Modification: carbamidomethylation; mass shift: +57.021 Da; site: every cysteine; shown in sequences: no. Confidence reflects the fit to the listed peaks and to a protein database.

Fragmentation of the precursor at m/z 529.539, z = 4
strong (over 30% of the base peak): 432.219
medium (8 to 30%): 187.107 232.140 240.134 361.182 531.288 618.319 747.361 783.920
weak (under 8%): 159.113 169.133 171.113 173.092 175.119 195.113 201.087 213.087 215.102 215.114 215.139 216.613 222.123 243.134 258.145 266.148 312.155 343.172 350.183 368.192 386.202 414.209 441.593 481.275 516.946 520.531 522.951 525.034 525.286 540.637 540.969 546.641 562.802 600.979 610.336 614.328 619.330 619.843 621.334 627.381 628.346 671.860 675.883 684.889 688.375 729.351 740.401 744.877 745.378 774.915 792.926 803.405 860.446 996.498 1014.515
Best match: EKQLKEEEKILESVAEGR, firm, 99%
Modifications: none
Molecular formula: C90H155N25O33
Monoisotopic mass: 2114.1219 Da
Species: Homo sapiens
Precursor neutral mass: 2114.127 Da
Annotated peaks: 159.11 = internal-SV-CO, 171.11 = internal-VA, 173.09 = internal-AE-CO, 175.12 = y1+, 187.11 = internal-SV, 201.09 = internal-AE, 215.11 = y2-NH3+, 215.14 = internal-LE-CO, 216.61 = y4++, 232.14 = y2+, 240.13 = b2-H2O+, 243.13 = internal-LE, 258.15 = b2+, 266.15 = y5++, 343.17 = y3-H2O+, 361.18 = y3+, 368.19 = b3-H2O+, 386.20 = b3+, 414.21 = y4-H2O+, 432.22 = y4+, 481.28 = b4-H2O+, 525.03 = prec-H2O++++, 525.29 = prec-NH3++++, 531.29 = y5+, 562.80 = b9-H2O++, 618.32 = y6+, 627.38 = b5+, 628.35 = b10++, 675.88 = b11-H2O++, 684.89 = b11++, 729.35 = y7-H2O+, 740.40 = b12-H2O++, 744.88 = y13++, 745.38 = y13++ isotope, 747.36 = y7+, 783.92 = b13-H2O++, 792.93 = b13++, 860.45 = y8+, 996.50 = b8-H2O+, 1014.52 = b8+

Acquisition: Source organism: Homo sapiens. The sample: strain: HEK293T; material: cells. Cleaved with trypsin. Ion dissociation was performed by HCD.